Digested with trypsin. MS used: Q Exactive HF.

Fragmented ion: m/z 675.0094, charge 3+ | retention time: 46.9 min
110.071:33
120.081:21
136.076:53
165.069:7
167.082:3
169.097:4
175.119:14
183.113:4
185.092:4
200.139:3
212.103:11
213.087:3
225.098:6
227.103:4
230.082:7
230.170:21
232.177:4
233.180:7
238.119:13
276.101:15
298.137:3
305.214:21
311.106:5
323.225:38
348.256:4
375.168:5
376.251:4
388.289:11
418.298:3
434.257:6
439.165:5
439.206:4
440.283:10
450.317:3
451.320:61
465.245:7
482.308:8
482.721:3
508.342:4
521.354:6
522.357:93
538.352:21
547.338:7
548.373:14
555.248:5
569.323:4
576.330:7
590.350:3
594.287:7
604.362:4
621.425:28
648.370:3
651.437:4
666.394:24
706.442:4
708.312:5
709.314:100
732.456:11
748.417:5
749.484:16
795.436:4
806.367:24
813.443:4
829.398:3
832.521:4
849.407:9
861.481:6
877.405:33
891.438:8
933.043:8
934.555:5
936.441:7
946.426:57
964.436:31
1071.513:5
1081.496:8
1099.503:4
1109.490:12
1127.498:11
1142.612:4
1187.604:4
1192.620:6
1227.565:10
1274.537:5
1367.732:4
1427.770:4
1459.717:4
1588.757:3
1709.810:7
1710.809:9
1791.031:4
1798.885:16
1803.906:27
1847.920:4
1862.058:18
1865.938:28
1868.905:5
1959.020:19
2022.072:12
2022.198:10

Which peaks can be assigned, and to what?
136.076 = Imm-Y | 169.097 = int PA | 185.092 = int DP-CO | 213.087 = int DP | 276.101 = int M[+15.9949]Q | 305.214 = whole tag | 311.106 = int YM[+15.9949] | 375.168 = int M[+15.9949]QV | 439.165 = int YM[+15.9949]Q | 451.320 = y(1)+ | 465.245 = b(1)+ | 522.357 = y(2)+ | 594.287 = b(2)+ | 621.425 = y(3)+ | 709.314 = b(3)+ | 732.456 = y(4)-NH3+ | 749.484 = y(4)+ | 806.367 = b(4)+ | 832.521 = y(5)-CH4SO+ | 849.407 = a(5)+ | 877.405 = b(5)+ | 936.441 = a(6)+ | 946.426 = b(6)-H2O+ | 964.436 = b(6)+ | 1099.503 = a(7)+ | 1109.490 = b(7)-H2O+ | 1127.498 = b(7)+ | 1274.537 = b(8)+

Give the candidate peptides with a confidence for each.
[+304.2071]-C[+57.0215]EDPASYM[+15.9949]QVAK[+304.2071]
Estimated probability: 99%
Alternative assignments: -

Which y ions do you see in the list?
y1, y2, y3 and y4.

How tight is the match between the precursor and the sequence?
From the calculated m/z, 675.0089, an error of +0.8 ppm follows.

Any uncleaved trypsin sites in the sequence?
The peptide contains none.